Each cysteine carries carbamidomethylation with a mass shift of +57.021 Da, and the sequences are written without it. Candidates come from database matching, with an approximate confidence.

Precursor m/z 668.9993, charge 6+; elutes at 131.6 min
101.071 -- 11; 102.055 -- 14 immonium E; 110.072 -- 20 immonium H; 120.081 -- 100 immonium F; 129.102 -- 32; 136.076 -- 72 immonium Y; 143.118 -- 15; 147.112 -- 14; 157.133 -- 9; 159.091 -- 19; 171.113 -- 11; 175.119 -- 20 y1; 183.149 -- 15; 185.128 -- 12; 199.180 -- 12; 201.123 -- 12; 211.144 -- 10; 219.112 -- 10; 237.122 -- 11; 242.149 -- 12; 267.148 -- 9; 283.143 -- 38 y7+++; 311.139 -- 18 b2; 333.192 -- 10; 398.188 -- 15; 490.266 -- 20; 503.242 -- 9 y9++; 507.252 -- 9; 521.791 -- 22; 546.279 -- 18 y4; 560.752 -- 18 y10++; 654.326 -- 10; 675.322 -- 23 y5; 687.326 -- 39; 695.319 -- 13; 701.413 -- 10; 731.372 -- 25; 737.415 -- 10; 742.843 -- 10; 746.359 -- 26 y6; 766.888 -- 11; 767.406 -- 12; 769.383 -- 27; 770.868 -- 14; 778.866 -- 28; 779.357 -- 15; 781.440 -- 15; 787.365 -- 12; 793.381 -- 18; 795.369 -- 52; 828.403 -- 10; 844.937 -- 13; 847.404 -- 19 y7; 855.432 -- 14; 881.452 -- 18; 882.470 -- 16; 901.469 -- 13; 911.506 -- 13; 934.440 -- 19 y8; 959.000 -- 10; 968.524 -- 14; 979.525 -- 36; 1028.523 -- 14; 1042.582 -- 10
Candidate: YFYTGTEILGLIDEKHRELPEDVGLDASTAESFHR (fairly confident, 90%)
Modified residues: none
Molecular formula: C179H270N46O59
Theoretical neutral mass: 4007.9541 Da
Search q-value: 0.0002
Protein match: Spectrin beta chain, erythrocytic (Sptb, P15508)
Position in protein: 1793-1827
Stretches of unproven order: Y1-F2, Y3-L25, S32-H34

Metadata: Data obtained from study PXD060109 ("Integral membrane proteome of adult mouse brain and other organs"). Sample from Mus musculus. Sample conditions: genotype: wild type; material: lung; extract: integral membrane fraction (carbonate-extracted); time: adult. Proteolysis: trypsin.